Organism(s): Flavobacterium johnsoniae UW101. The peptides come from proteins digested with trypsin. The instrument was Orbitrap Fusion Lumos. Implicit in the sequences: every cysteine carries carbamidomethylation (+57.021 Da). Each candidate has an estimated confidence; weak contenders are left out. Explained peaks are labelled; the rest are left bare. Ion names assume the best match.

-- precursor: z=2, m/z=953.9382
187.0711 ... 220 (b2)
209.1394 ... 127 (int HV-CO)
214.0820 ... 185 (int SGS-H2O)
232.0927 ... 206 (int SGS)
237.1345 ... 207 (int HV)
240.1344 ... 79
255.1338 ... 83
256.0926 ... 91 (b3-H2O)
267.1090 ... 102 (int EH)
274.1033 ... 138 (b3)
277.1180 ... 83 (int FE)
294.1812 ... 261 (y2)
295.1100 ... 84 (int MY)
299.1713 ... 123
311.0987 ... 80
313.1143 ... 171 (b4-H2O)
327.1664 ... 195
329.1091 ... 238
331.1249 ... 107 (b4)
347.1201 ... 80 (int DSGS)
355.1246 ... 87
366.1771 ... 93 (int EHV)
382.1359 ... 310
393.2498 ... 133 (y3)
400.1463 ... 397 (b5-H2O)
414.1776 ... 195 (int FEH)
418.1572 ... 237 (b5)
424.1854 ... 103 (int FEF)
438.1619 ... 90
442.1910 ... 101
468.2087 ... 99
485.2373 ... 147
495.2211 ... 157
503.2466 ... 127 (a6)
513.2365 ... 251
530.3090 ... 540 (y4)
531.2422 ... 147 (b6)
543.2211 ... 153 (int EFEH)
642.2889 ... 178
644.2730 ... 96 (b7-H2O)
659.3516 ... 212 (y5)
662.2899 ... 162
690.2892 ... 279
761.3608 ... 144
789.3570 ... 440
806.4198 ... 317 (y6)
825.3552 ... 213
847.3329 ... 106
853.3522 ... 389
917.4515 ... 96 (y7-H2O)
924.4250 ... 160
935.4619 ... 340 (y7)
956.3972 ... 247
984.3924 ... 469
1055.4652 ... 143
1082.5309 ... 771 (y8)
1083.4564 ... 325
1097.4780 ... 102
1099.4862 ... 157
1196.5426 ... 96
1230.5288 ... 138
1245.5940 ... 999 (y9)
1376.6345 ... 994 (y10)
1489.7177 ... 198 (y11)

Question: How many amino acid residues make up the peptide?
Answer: 16 residues in total.

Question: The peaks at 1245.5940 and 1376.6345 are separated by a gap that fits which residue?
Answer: Observed 131.0405, residue mass 131.0405, matched to methionine (M).

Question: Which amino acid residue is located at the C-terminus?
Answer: Lysine (K)

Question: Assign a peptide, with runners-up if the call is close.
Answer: ADSGSIMYFEFEHVFK (confident, 99%)